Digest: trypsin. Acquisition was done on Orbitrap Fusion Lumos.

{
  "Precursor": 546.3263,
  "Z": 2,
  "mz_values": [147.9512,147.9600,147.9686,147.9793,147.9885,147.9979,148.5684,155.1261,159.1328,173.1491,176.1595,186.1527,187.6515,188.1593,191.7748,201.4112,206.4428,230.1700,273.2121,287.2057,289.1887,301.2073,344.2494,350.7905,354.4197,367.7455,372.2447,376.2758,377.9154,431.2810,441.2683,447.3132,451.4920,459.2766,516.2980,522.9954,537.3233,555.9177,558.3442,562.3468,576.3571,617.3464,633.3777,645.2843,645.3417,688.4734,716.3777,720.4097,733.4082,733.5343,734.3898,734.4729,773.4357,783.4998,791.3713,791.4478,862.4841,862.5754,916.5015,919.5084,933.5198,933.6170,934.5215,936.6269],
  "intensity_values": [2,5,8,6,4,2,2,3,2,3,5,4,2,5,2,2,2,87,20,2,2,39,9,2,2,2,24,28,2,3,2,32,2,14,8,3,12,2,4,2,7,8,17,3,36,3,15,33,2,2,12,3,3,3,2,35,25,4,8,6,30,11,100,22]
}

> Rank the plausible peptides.
#1 [TMT6plex]-AASGEAK[TMT6plex] 99%

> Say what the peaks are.
- y1, 376.2758
- y2, 447.3132
- y3, 576.3571
- y4, 633.3777
- y5, 720.4097
- y6, 791.4478
- b1, 301.2073
- b2, 372.2447
- b3, 459.2766
- b4, 516.2980
- b5, 645.3417
- b6, 716.3777
- y3-18, 558.3442
- y6-18, 773.4357
- b3-18, 441.2683
- a1, 273.2121
- a2, 344.2494
- a3, 431.2810
- a5, 617.3464
- parent-18(2+), 537.3233
- intact tag, 230.1700

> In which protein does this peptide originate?
Histone H2B (A0A8C0TVM6), residues 111 to 117; it is shared, with other genes numbering 14.

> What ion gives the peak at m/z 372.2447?
The peak at m/z 372.2447 is assigned to b2, which represents the first 2 residues (AA), charge 1+.